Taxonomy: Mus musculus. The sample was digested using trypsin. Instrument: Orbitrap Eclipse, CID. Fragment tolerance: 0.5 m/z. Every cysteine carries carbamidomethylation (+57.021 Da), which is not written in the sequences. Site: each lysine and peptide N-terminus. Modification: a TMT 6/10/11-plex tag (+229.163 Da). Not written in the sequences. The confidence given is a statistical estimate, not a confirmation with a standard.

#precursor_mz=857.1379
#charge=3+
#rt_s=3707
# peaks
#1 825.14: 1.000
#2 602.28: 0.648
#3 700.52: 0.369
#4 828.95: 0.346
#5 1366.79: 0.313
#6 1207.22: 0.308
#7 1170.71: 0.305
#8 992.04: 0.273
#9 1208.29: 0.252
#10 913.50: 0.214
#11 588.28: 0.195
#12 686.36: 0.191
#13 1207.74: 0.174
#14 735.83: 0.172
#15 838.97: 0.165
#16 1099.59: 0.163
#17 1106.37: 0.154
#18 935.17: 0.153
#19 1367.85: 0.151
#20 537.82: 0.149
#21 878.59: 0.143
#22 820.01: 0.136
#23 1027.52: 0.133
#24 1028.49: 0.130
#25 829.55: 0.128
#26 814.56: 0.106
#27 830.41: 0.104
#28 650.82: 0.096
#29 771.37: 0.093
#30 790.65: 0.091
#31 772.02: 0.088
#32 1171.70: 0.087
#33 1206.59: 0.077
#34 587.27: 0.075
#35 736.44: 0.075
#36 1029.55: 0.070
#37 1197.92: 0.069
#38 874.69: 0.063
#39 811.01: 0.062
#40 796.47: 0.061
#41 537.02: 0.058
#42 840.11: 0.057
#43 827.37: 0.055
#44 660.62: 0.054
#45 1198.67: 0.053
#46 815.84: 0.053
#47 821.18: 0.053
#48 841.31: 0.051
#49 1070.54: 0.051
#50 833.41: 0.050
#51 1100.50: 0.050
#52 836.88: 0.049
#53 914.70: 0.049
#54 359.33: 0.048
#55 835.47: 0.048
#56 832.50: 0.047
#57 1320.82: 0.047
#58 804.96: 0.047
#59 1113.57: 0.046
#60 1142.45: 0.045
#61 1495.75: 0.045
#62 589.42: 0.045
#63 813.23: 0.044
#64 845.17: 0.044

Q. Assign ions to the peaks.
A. {"y5+": 587.27, "y7+ +IN": 814.56, "y8+ +V": 913.50, "y9+ +D": 1028.49, "y10+ +A": 1099.59, "y11+ +A": 1170.71, "y13+ +PV": 1366.79, "y14+ +E": 1495.75, "y18++": 1070.54, "b4+": 588.28, "b6++ +KE": 537.82, "b7++ +E": 602.28, "b8++ +P": 650.82, "b9++ +V": 700.52, "b10++ +A": 735.83, "b11++ +A": 771.37, "b12++ +D": 828.95, "b13++ +V": 878.59, "b14++ +I": 935.17, "y7-H2O+": 796.47, "b12-H2O++": 820.01, "b15++ or y16++": 992.04, "y19++ or b17++": 1106.37, "b4+ isotope": 589.42, "y9+ isotope": 1029.55, "y10+ isotope": 1100.50, "y11+ isotope": 1171.70, "y13+ isotope": 1367.85}

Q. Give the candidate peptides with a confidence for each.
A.
  EAGTKEEPVAADVINPMALR (near certain, 99%)

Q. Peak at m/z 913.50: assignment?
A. The peak at m/z 913.50 is the ion y8+, which here means the last 8 residues (VINPMALR), charge 1+.

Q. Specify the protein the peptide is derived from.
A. U4/U6.U5 tri-snRNP-associated protein 1 (Sart1, Q9Z315), residues 143 to 162.

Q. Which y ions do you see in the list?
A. y5, y7, y8, y9, y10, y11, y13, y14 and y18.